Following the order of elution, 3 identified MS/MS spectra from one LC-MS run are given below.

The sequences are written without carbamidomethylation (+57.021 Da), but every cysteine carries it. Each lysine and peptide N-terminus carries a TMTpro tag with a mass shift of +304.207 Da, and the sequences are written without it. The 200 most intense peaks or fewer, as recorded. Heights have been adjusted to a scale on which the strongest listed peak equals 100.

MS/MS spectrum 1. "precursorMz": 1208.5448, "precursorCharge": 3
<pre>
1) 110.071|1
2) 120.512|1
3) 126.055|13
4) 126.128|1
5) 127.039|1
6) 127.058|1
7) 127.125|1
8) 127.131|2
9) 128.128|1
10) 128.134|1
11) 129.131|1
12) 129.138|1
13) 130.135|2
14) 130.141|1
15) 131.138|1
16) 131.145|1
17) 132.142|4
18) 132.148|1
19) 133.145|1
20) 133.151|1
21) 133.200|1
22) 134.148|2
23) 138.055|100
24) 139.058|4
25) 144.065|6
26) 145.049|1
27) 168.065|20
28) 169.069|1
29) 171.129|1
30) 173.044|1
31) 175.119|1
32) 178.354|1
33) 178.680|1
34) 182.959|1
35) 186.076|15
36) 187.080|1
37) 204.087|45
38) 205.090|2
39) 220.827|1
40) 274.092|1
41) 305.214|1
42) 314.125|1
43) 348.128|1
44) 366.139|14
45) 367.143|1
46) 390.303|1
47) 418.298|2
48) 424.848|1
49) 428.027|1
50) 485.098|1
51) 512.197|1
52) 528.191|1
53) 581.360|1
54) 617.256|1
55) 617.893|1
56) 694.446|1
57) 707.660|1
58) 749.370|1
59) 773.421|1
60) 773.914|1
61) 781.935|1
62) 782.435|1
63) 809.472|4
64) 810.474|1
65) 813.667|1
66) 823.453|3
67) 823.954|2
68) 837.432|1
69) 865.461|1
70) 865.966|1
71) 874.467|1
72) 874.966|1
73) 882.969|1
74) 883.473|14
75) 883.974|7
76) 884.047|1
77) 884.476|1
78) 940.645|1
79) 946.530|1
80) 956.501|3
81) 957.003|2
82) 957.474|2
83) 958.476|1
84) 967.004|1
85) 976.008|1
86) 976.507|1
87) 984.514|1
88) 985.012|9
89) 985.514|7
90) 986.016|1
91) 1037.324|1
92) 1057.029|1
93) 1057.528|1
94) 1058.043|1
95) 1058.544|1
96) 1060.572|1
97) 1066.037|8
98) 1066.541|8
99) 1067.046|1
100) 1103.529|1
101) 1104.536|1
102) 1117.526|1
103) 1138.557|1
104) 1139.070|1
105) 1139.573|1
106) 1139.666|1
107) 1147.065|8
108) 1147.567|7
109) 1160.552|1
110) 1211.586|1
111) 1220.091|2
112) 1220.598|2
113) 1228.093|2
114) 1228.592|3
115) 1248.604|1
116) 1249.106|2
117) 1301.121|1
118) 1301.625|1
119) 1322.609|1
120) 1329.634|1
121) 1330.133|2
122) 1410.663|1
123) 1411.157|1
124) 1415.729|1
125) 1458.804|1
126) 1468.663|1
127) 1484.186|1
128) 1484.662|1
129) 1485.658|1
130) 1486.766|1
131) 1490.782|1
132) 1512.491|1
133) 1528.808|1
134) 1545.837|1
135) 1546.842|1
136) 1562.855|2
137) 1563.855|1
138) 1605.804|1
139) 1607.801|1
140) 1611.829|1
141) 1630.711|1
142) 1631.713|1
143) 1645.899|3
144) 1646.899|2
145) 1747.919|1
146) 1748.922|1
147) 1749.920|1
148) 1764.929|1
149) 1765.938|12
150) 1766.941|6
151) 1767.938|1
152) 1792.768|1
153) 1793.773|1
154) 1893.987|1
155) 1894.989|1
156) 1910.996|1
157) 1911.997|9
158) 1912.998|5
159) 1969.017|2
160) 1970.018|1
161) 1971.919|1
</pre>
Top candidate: LYLDHNNLTR with an N-glycan of about 2061 Da, composition not settled
Confidence: 90%
Other candidates: none
Annotated peaks: 418.30 b1 +L, 809.47 b4 +YLD, 138.06 HexNAc fragment, 144.07 HexNAc fragment, 168.07 HexNAc-2H2O, 186.08 HexNAc-H2O, 204.09 HexNAc, 366.14 HexHexNAc, 781.94 Y0(2+), 883.47 Y1(2+), 956.50 Y1+Fuc(2+), 985.01 Y2(2+), 1058.04 Y2+Fuc(2+), 1066.04 Y3(2+), 1147.07 Y4(2+), 1228.09 Y5(2+), 1562.86 Y0, 1765.94 Y1, 1912.00 Y1+Fuc, 1969.02 Y2, 305.21 intact tag, 126.13 tag reporter, 127.13 tag reporter, 127.13 tag reporter, 128.13 tag reporter, 128.13 tag reporter, 129.13 tag reporter, 129.14 tag reporter, 130.14 tag reporter, 130.14 tag reporter, 131.14 tag reporter, 131.15 tag reporter, 132.14 tag reporter, 132.15 tag reporter, 133.15 tag reporter, 133.15 tag reporter, 134.15 tag reporter, 139.06 HexNAc fragment isotope, 169.07 HexNAc-2H2O isotope, 187.08 HexNAc-H2O isotope, 205.09 HexNAc isotope, 367.14 HexHexNAc isotope, 782.44 Y0(2+) isotope, 810.47 b4 isotope, 883.97 Y1(2+) isotope, 884.48 Y1(2+) 2nd isotope, 957.00 Y1+Fuc(2+) isotope, 985.51 Y2(2+) isotope, 986.02 Y2(2+) 2nd isotope, 1058.54 Y2+Fuc(2+) isotope, 1066.54 Y3(2+) isotope, 1067.05 Y3(2+) 2nd isotope, 1147.57 Y4(2+) isotope, 1228.59 Y5(2+) isotope, 1563.86 Y0 isotope, 1766.94 Y1 isotope, 1767.94 Y1 2nd isotope, 1913.00 Y1+Fuc isotope, 1970.02 Y2 isotope

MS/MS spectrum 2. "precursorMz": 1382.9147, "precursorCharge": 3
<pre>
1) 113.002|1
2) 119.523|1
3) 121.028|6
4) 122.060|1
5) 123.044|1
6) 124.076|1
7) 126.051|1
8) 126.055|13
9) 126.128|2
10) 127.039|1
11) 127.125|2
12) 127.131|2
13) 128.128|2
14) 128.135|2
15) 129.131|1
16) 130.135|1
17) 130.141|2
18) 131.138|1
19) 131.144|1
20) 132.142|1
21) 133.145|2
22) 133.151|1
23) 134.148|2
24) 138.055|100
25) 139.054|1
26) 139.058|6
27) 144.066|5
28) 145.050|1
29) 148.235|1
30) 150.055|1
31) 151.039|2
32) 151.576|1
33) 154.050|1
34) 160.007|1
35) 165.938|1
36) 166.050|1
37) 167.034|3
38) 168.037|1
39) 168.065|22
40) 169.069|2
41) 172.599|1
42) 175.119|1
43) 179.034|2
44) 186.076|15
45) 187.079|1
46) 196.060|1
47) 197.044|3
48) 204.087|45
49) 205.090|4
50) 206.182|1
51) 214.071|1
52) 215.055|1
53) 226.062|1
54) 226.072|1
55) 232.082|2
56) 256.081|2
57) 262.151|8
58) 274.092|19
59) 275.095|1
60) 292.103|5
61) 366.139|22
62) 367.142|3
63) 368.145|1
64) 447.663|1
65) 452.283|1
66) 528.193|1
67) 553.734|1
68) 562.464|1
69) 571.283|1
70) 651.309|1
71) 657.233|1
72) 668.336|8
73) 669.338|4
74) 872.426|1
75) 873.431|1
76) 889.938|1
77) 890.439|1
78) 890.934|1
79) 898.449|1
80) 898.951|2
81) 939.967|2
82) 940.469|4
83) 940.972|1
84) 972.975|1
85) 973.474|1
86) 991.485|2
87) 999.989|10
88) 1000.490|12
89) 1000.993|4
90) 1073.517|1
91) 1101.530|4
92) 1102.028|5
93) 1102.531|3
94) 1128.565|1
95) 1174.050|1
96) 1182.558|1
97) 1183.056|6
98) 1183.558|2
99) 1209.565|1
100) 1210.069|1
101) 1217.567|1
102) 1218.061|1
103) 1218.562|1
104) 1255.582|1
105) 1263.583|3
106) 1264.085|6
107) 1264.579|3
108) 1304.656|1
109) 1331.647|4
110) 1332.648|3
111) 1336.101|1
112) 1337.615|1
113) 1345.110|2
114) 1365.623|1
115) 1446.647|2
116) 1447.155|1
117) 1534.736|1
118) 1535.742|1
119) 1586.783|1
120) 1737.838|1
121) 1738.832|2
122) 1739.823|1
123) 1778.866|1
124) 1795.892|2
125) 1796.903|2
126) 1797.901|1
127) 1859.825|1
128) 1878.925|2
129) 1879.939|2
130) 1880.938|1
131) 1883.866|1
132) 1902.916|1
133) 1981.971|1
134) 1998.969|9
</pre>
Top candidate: FENQTGFPPPDSR plus an N-glycan near 2351 Da; its composition is open
Confidence: 90%
Other candidates: none
Annotated peaks: 262.15 y2 +SR, 668.34 y6, 973.47 y9 +TGF, 1101.53 y10 +Q, 1534.74 b11, 138.06 HexNAc fragment, 144.07 HexNAc fragment, 168.07 HexNAc-2H2O, 186.08 HexNAc-H2O, 204.09 HexNAc, 366.14 HexHexNAc, 528.19 Hex2HexNAc, 898.45 Y0(2+), 999.99 Y1(2+), 1182.56 Y3(2+), 1263.58 Y4(2+), 1795.89 Y0, 1998.97 Y1, 126.13 tag reporter, 127.13 tag reporter, 127.13 tag reporter, 128.13 tag reporter, 128.14 tag reporter, 129.13 tag reporter, 130.14 tag reporter, 130.14 tag reporter, 131.14 tag reporter, 131.14 tag reporter, 132.14 tag reporter, 133.15 tag reporter, 133.15 tag reporter, 134.15 tag reporter, 139.06 HexNAc fragment isotope, 169.07 HexNAc-2H2O isotope, 187.08 HexNAc-H2O isotope, 205.09 HexNAc isotope, 367.14 HexHexNAc isotope, 368.15 HexHexNAc 2nd isotope, 669.34 y6 isotope, 898.95 Y0(2+) isotope, 1000.49 Y1(2+) isotope, 1000.99 Y1(2+) 2nd isotope, 1102.53 y10 isotope, 1264.09 Y4(2+) isotope, 1264.58 Y4(2+) 2nd isotope, 1535.74 b11 isotope, 1796.90 Y0 isotope, 1797.90 Y0 2nd isotope

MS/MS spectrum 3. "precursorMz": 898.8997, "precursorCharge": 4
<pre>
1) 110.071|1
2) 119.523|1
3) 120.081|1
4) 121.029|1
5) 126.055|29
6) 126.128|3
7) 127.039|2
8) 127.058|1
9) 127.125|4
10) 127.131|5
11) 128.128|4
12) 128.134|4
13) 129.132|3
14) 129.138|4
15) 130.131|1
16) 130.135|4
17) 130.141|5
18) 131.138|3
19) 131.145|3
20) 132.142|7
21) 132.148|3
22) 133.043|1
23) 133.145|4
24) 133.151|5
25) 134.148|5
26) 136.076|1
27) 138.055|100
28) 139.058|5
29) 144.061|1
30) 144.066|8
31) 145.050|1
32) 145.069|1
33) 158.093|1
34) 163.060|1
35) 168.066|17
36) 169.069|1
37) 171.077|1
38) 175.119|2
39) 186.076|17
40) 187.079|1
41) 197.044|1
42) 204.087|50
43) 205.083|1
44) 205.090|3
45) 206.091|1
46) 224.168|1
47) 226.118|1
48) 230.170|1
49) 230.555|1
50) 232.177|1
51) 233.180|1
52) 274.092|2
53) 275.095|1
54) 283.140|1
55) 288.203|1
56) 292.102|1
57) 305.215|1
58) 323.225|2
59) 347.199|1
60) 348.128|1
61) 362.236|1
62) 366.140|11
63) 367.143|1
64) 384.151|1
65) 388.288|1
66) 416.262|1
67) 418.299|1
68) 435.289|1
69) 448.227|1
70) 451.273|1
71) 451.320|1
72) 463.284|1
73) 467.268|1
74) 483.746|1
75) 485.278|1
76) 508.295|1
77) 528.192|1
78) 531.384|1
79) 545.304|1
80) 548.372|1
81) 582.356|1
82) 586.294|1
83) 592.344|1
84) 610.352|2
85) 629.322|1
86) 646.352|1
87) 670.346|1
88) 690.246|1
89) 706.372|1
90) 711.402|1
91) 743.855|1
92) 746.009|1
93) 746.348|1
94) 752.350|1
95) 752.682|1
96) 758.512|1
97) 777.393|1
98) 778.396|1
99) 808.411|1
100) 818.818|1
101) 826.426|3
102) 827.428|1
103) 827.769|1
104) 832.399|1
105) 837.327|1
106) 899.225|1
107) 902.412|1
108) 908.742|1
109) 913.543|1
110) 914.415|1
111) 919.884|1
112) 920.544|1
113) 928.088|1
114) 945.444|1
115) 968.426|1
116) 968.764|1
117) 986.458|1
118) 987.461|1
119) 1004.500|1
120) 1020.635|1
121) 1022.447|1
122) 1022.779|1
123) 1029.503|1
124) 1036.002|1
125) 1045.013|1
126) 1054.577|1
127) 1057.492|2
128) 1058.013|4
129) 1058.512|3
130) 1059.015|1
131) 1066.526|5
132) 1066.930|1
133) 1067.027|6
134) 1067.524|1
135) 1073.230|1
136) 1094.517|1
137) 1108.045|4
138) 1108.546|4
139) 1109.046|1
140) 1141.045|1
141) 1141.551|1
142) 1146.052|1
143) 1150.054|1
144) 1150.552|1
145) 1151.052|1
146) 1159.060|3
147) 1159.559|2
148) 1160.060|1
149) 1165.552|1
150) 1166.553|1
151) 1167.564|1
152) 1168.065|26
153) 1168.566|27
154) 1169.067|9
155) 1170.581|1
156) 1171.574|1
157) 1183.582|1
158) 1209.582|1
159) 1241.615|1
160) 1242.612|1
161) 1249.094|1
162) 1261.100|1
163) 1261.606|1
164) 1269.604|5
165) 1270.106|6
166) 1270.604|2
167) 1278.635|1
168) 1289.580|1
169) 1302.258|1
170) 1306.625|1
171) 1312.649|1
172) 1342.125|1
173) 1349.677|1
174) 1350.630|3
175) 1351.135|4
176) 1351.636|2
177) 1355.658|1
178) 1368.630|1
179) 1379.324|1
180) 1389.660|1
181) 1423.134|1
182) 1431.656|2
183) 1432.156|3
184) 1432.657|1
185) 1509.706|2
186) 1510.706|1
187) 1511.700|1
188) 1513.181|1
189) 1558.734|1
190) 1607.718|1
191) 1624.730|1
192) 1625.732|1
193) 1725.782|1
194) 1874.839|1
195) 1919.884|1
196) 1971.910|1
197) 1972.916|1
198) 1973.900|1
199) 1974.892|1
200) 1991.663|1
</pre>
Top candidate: GTFTDCALAN(HexNAc4Hex4)MTEQIR
Confidence: 90%
Other candidates: none
Elemental formula: C139[13C]7H239N27[15N]2O70S2
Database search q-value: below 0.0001
Protein: Collagen alpha-2(VI) chain (COL6A2, P12110)
Position in protein: 131-146
Order not fixed by the main ion series: G1-F3, T4-D5, C6-A7, A9-T12, Q14-I15
Annotated peaks: 175.12 y1 +R, 416.26 y3 +QI, 545.30 y4 +E, 610.35 b3 +GTF, 826.43 b5 +TD, 1057.49 b7 +CA, 1170.58 b8 +L, 1029.50 a7, 138.06 HexNAc fragment, 144.07 HexNAc fragment, 168.07 HexNAc-2H2O, 186.08 HexNAc-H2O, 204.09 HexNAc, 366.14 HexHexNAc, 1066.53 Y0(2+), 1168.07 Y1(2+), 1269.60 Y2(2+), 1350.63 Y3(2+), 1431.66 Y4(2+), 133.04 immonium C(cam), 305.22 intact tag, 126.13 tag reporter, 127.13 tag reporter, 127.13 tag reporter, 128.13 tag reporter, 128.13 tag reporter, 129.13 tag reporter, 129.14 tag reporter, 130.13 tag reporter, 130.14 tag reporter, 130.14 tag reporter, 131.14 tag reporter, 131.15 tag reporter, 132.14 tag reporter, 132.15 tag reporter, 133.15 tag reporter, 133.15 tag reporter, 134.15 tag reporter, 139.06 HexNAc fragment isotope, 145.07 HexNAc fragment isotope, 169.07 HexNAc-2H2O isotope, 187.08 HexNAc-H2O isotope, 205.09 HexNAc isotope, 206.09 HexNAc 2nd isotope, 367.14 HexHexNAc isotope, 827.43 b5 isotope, 1067.03 Y0(2+) isotope, 1067.52 Y0(2+) 2nd isotope, 1168.57 Y1(2+) isotope, 1169.07 Y1(2+) 2nd isotope, 1171.57 b8 isotope, 1270.11 Y2(2+) isotope, 1270.60 Y2(2+) 2nd isotope, 1351.14 Y3(2+) isotope, 1351.64 Y3(2+) 2nd isotope, 1432.16 Y4(2+) isotope, 1432.66 Y4(2+) 2nd isotope

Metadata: This sample is of Homo sapiens origin. Experimental condition: material: aortic valve leaflet; extract: guanidine HCl extract, glycopeptide enriched (HILIC-Z); multiplexed groups: control valve, noncalcified and calcified regions of diseased valve, pooled reference. Protein digestion was performed with trypsin. MS2 spectra: HCD, acquired on Orbitrap Ascend.